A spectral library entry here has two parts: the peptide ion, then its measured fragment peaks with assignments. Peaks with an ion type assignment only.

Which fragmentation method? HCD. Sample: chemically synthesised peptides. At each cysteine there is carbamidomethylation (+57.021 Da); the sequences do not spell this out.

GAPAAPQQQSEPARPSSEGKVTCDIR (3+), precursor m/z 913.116
141.1023 | 4% <AP-CO internal>;
169.0971 | 11% <AP internal>;
175.1182 | 2% <y(1)>;
186.1236 | 4% <GK internal>;
226.1183 | 9% <b(3)>;
240.1341 | 16% <APA internal>;
269.1614 | 3% <a(4)>;
288.2027 | 34% <y(2)>;
297.1557 | 14% <b(4)>;
340.1973 | 13% <a(5)>;
354.1775 | 3% <PQQ internal>;
368.1924 | 23% <b(5)>;
482.2351 | 2% <PQQQ internal>;
593.3023 | 2% <b(7)>;
674.8282 | 1% <y(12)++>;
698.3134 | 2% <PQQQSE internal>;
721.3579 | 1% <b(8)>;
752.8738 | 2% <y(13)++>;
763.3701 | 1% <y(6)>;
836.9249 | 15% <y(15)++>;
901.4434 | 4% <y(16)++>;
944.9623 | 9% <y(17)++>;
948.4881 | 2% <y(8)>;
999.9776 | 1% <y(18)-H2O++>;
1008.9913 | 7% <y(18)++>;
1064.5183 | 4% <y(19)-NH3++>;
1073.0225 | 10% <y(19)++>;
1128.5431 | 2% <y(20)-NH3++>;
1137.0527 | 4% <y(20)++>;
1168.0535 | 1% <b(23)++>;
1176.5669 | 2% <y(21)-H2O++>;
1177.0717 | 7% <y(21)-NH3++>;
1185.5829 | 100% <y(21)++>;
1212.5883 | 1% <y(22)-NH3++>;
1221.1006 | 13% <y(22)++>;
1225.5630 | 2% <b(24)++>;
1256.6129 | 7% <y(23)++>;
1305.1298 | 3% <y(24)++>;
1348.6490 | 3% <y(12)>
ID confidence: high, 99%

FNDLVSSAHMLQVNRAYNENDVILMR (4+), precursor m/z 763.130
110.0714 | 28% <immonium H>;
120.0809 | 100% <immonium F>;
136.0761 | 15% <immonium Y>;
175.1189 | 24% <y(1)>;
201.1232 | 15% <DL-CO internal>;
229.1183 | 13% <DL internal>;
230.0773 | 9% <ND internal>;
245.0915 | 12% <b(2)-NH3>;
262.1184 | 16% <b(2)>;
269.1067 | 4% <HM internal>;
289.1323 | 4% <y(2)-NH3>;
343.1612 | 10% <NDL internal>;
360.1193 | 9% <b(3)-NH3>;
377.1451 | 32% <b(3)>;
383.1655 | 7% <SSAH internal>;
419.2427 | 7% <y(3)>;
490.2260 | 4% <b(4)>;
532.3237 | 8% <y(4)>;
631.3967 | 17% <y(5)>;
739.3734 | 11% <y(18)+++>;
804.3937 | 7% <y(13)++>;
821.0774 | 12% <y(21)+++>;
848.4217 | 4% <b(15)-NH3++>;
853.9293 | 7% <y(14)++>;
854.0995 | 10% <y(22)+++>;
854.4321 | 22% <y(22)+++ 13C>;
892.4547 | 5% <b(16)++>;
909.4481 | 11% <y(15)-NH3++>;
917.9636 | 18% <y(15)++>;
930.1305 | 4% <y(24)+++>;
930.4650 | 9% <y(24)+++ 13C>;
965.4619 | 5% <b(17)-NH3++>;
965.9818 | 6% <y(16)-NH3++>;
974.5055 | 33% <y(16)++>;
989.5096 | 4% <y(8)>;
1022.5062 | 4% <b(18)-NH3++>;
1031.5259 | 7% <y(17)-NH3++>;
1040.0267 | 34% <y(17)++>;
1103.5376 | 5% <y(9)>;
1108.5626 | 18% <y(18)++>;
1144.0698 | 6% <y(19)++>;
1144.5743 | 12% <y(19)++ 13C>;
1187.5962 | 6% <y(20)++>;
1222.6060 | 4% <y(21)-NH3++>;
1231.1157 | 16% <y(21)++>;
1231.6116 | 27% <y(21)++ 13C>;
1280.6482 | 5% <y(22)++>
ID confidence: high, 99%

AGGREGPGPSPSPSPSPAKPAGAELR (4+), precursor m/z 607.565
141.1022 | 3% <PA-CO internal>;
157.0972 | 35% <PS-CO internal>;
167.0816 | 9% <PS-H2O internal>;
169.0972 | 5% <PA internal>;
175.1189 | 5% <y(1)>;
185.0920 | 43% <PS internal>;
200.1390 | 3% <AK internal>;
254.1133 | 4% <SPS-H2O internal>;
264.1340 | 5% <PSP-H2O internal>;
272.1235 | 4% <SPS internal>;
282.1454 | 3% <PSP internal>;
288.2029 | 23% <y(2)>;
297.1920 | 19% <PAK internal>;
332.6623 | 5% <b(8)-H2O++>;
339.1650 | 2% <PGPS internal>;
341.6668 | 7% <b(8)++>;
342.1909 | 4% <b(4)>;
353.1816 | 7% <PSPA internal>;
357.2007 | 22% <y(7)++>;
369.1768 | 14% <PSPS internal>;
381.1886 | 4% <b(9)-H2O++>;
390.1929 | 11% <b(9)++>;
398.5595 | 10% <y(12)+++>;
421.2485 | 5% <y(8)++>;
424.7044 | 17% <b(10)-H2O++>;
433.7095 | 14% <b(10)++>;
459.9211 | 11% <y(14)+++>;
471.2320 | 4% <b(5)>;
473.2286 | 4% <b(11)-H2O++>;
481.2794 | 6% <PSPAK internal>;
505.2933 | 28% <y(10)++>;
516.7472 | 6% <b(12)-H2O++>;
521.2827 | 8% <y(16)+++>;
525.7523 | 5% <b(12)++>;
528.2517 | 14% <b(6)>;
537.2665 | 3% <PSPSPA internal>;
545.3049 | 9% <y(5)>;
548.8090 | 9% <y(11)++>;
553.2620 | 3% <PSPSPS internal>;
588.3309 | 5% <y(12)-H2O++>;
597.3354 | 60% <y(12)++>;
603.0628 | 4% <precursor-H2O++++>;
603.3116 | 4% <precursor-NH3++++>;
616.3427 | 9% <y(6)>;
625.3078 | 3% <b(7)>;
631.8471 | 3% <y(13)-H2O++>;
640.8515 | 26% <y(13)++>;
654.3310 | 6% <a(8)>;
664.3173 | 4% <b(8)-H2O>;
680.3745 | 7% <y(14)-H2O++>;
682.3268 | 72% <b(8)>;
689.3779 | 100% <y(14)++>;
713.3942 | 78% <y(7)>;
723.8881 | 4% <y(15)-H2O++>;
732.8942 | 35% <y(15)++>;
772.4149 | 7% <y(16)-H2O++>;
781.4202 | 57% <y(16)++>;
824.9353 | 11% <y(17)++>;
838.4164 | 19% <a(10)>;
841.4927 | 5% <y(8)>;
848.4002 | 15% <b(10)-H2O>;
849.4143 | 8% <b(19)-NH3++>;
866.4120 | 44% <b(10)>;
912.5302 | 3% <y(9)>;
1009.5793 | 15% <y(10)>;
1022.5016 | 3% <a(12)>;
1032.4875 | 4% <b(12)-H2O>;
1050.4946 | 9% <b(12)>;
1096.6177 | 4% <y(11)>;
1193.6631 | 10% <y(12)>;
1280.6963 | 2% <y(13)>
ID confidence: high, 99%

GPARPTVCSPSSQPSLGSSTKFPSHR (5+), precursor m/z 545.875
110.0714 | 29% <immonium H>;
120.0810 | 18% <immonium F>;
127.0865 | 17% <a(2)>;
133.0432 | 15% <immonium C(cam)>;
155.0818 | 16% <b(2)>;
157.0968 | 25% <SP-CO internal>;
167.0812 | 13% <SP-H2O internal>;
169.0962 | 7% <PA internal>;
171.1116 | 10% <LG internal>;
173.1272 | 11% <TV-CO internal>;
175.1189 | 26% <y(1)>;
185.0923 | 28% <SP internal>;
199.1063 | 9% <PT internal>;
201.1221 | 7% <TV internal>;
216.0966 | 10% <SQ internal>;
226.1173 | 8% <b(3)>;
254.1152 | 14% <SPS-H2O internal>;
272.1237 | 8% <SPS internal>;
340.1971 | 12% <b(7)++>;
382.2179 | 13% <b(4)>;
399.2061 | 8% <y(3)>;
400.1824 | 11% <PSSQ internal>;
420.2143 | 16% <b(8)++>;
454.7214 | 10% <b(9)-H2O++>;
463.7302 | 32% <b(9)++>;
467.5835 | 20% <y(13)+++>;
480.2499 | 7% <y(8)++>;
496.2628 | 93% <y(4)>;
512.2567 | 8% <b(10)++>;
523.7711 | 9% <y(9)++>;
543.2723 | 8% <y(10)-H2O++>;
552.2830 | 58% <y(10)++>;
555.7733 | 15% <b(11)++>;
580.3113 | 11% <b(6)>;
590.2827 | 14% <b(12)-H2O++>;
599.2966 | 10% <b(12)++>;
608.8242 | 42% <y(11)++>;
643.3315 | 59% <y(5)>;
652.3401 | 34% <y(12)++>;
654.3134 | 9% <b(13)-H2O++>;
663.3148 | 11% <b(13)++>;
679.3947 | 29% <b(7)>;
691.8611 | 17% <y(13)-H2O++>;
692.3636 | 20% <y(13)-NH3++>;
700.8671 | 100% <y(13)++>;
755.3597 | 7% <b(15)++>;
756.3723 | 14% <y(14)-NH3++>;
771.4286 | 15% <y(6)>;
839.4144 | 17% <b(8)>;
843.4149 | 7% <y(16)-NH3++>;
872.4664 | 9% <y(7)>;
900.4486 | 7% <y(17)++>;
926.4543 | 39% <b(9)>;
959.5008 | 7% <y(8)>;
1103.5612 | 17% <y(10)>
ID confidence: high, 99%

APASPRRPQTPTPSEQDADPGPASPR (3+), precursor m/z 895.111
141.1023 | 7% <a(2)>;
155.0819 | 2% <PG internal>;
157.0959 | 1% <SP-CO internal>;
167.0804 | 1% <SP-H2O internal>;
169.0971 | 8% <b(2)>;
175.1185 | 3% <y(1)>;
185.0920 | 2% <SP internal>;
212.1385 | 2% <a(3)>;
222.1235 | 2% <b(3)-H2O>;
226.1183 | 2% <PQ internal>;
238.1180 | 1% <PAS-H2O internal>;
240.1343 | 2% <b(3)>;
252.1333 | 1% <PGP internal>;
254.1595 | 1% <y(2)-H2O>;
255.1448 | 5% <y(2)-NH3>;
256.1277 | 4% <PAS internal>;
272.1712 | 5% <y(2)>;
296.1236 | 2% <PSE-H2O internal>;
299.1715 | 2% <a(4)>;
309.1537 | 1% <b(4)-H2O>;
314.1336 | 2% <PSE internal>;
323.1716 | 3% <PGPA internal>;
327.1671 | 3% <b(4)>;
341.1882 | 1% <y(7)++>;
342.1743 | 2% <y(3)-NH3>;
359.2035 | 2% <y(3)>;
410.2036 | 4% <PGPAS internal>;
442.1959 | 2% <PSEQ internal>;
509.2827 | 1% <y(5)-H2O>;
510.2677 | 1% <y(5)-NH3>;
527.2922 | 3% <y(5)>;
557.2192 | 3% <PSEQD internal>;
580.3204 | 2% <b(6)>;
584.3149 | 2% <y(6)>;
630.8411 | 1% <b(12)++>;
663.3570 | 3% <y(7)-H2O>;
664.3412 | 5% <y(7)-NH3>;
681.3677 | 100% <y(7)>;
719.3959 | 2% <b(7)-NH3>;
736.4121 | 1% <b(7)>;
778.4006 | 1% <b(15)-H2O++>;
787.4097 | 2% <b(15)++>;
851.4373 | 2% <b(16)++>;
867.4282 | 2% <y(9)>;
899.9431 | 1% <b(17)-H2O++>;
900.4451 | 2% <b(17)-NH3++>;
908.9510 | 9% <b(17)++>;
982.4597 | 1% <y(10)>;
992.9774 | 2% <b(19)-H2O++>;
993.4744 | 3% <b(19)-NH3++>;
1001.9833 | 21% <b(19)++>;
1045.5588 | 3% <b(10)-NH3>;
1079.0223 | 1% <b(21)++>;
1079.5216 | 2% <b(21)++ 13C>;
1243.6510 | 3% <b(12)-NH3>;
1423.6392 | 2% <y(14)>
ID confidence: high, 99%